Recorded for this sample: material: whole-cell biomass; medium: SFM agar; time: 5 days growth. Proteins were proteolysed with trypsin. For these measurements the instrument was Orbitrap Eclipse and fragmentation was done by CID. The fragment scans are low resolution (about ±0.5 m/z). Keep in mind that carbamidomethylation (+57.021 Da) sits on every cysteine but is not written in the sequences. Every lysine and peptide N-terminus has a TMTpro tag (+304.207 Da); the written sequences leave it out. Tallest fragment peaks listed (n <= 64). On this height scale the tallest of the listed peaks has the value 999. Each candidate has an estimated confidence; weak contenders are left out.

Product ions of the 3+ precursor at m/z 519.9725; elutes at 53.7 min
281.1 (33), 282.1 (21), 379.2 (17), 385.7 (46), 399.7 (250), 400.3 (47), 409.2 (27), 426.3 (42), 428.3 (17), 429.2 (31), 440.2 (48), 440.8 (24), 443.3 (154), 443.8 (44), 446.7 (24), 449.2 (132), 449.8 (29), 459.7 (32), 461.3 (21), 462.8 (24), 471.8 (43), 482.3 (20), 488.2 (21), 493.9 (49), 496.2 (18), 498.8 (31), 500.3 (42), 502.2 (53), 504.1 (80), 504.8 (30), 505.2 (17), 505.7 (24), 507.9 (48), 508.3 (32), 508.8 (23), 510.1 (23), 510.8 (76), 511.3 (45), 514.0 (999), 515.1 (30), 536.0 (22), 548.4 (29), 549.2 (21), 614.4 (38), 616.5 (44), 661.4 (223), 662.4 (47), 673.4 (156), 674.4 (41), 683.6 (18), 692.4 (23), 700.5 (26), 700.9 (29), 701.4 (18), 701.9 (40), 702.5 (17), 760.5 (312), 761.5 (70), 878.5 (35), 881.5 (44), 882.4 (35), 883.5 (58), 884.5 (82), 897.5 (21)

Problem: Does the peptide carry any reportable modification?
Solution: No.

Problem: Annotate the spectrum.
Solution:
- 616.5: y_6
- 673.4: y_7 +G
- 760.5: y_8 +S
- 897.5: y_9 +H
- 449.2: y_9++
- 461.3: b_2 +GV
- 548.4: b_3 +S
- 661.4: b_4 +L
- 399.7: y_12+++ or b_5++
- 443.3: b_6++ or b_2-H2O
- 514.0: precursor-H2O+++
- 662.4: b_4 13C
- 674.4: y_7 13C
- 761.5: y_8 13C

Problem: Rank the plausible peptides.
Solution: GVSLHSGGATVLR
P(correct): 99%